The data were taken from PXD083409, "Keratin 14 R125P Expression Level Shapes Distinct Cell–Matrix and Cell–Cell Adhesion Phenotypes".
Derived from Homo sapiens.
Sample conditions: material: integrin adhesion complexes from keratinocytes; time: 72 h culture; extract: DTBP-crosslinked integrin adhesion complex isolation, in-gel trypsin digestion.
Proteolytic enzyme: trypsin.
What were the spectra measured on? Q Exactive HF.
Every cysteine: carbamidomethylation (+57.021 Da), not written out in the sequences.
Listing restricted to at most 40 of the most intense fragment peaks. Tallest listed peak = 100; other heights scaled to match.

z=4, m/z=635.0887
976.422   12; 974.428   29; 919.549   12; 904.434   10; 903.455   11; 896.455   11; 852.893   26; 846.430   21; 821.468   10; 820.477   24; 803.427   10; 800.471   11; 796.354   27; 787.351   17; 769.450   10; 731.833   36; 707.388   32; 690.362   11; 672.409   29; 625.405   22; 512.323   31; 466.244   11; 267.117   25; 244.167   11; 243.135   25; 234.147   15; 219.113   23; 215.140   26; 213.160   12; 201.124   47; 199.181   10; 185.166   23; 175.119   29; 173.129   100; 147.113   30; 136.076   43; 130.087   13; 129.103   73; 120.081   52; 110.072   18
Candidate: RILELSGSSSEDSEKVIAGLYQR
Estimated probability: 0.90
Modified residues: none; Precursor mass error: +4.9 ppm; Cleavages seen: 8 of 22; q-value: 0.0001; From protein: DNA-dependent protein kinase catalytic subunit (PRKDC, P78527); Residues: 3358-3380; Species: Homo sapiens; Observed mass: 2536.326 Da; Stretches of unproven order: R1-E4, S6-G7, S8-K15, A18-L20, Y21-Q22
Peaks accounted for:
175.119 y1 +R
466.244 y3 +YQ
707.388 y6 +AGL
820.477 y7 +I
919.549 y8 +V
512.323 b4
625.405 b5 +L
769.450 b7 +SG
690.362 y6-NH3
904.434 y17-H2O++
136.076 Y immonium